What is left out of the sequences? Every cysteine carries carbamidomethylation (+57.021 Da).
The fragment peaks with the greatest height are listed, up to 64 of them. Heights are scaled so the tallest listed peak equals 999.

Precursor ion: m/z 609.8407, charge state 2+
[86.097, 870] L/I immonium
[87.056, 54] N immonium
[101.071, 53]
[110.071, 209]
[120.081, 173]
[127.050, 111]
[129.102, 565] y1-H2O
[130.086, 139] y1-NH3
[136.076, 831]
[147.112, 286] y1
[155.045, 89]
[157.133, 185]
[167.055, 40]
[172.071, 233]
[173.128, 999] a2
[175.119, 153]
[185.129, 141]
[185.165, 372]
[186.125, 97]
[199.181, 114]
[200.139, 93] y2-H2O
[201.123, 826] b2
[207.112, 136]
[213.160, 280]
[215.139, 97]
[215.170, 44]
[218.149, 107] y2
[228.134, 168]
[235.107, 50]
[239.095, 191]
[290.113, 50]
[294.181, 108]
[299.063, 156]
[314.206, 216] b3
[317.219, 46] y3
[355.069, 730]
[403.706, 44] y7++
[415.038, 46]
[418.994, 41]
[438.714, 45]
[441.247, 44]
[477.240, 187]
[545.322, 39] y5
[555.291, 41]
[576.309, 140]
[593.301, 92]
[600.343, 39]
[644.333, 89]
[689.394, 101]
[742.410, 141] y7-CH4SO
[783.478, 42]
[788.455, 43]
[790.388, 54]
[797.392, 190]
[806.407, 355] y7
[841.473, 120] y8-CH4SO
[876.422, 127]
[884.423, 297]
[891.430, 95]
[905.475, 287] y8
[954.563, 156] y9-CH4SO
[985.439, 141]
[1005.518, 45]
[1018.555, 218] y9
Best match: TVIVNM[Oxidation]VEVAK (almost certain)
Elemental formula: C53H95N13O17S | Calculated monoisotopic mass: 1217.6690 Da | Precursor mass error: -1.7 ppm | Share of listed intensity explained: 45% | Bond coverage: 7 of 10 | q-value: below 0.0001 | Organism: Nasonia vitripennis
Probable second peptide in the scan: GNYSNQNFFK [z=2] - b2 172.071, y2 294.181, y3 441.247, y4 555.291, y6 797.392, y7 884.423

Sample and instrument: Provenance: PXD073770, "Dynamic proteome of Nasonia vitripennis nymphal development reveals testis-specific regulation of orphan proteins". Origin (species): Nasonia vitripennis. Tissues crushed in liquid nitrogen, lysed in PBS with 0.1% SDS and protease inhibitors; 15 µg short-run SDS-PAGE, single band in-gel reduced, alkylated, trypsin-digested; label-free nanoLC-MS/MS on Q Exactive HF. Proteins were proteolysed with trypsin. What were the spectra measured on? Q Exactive HF.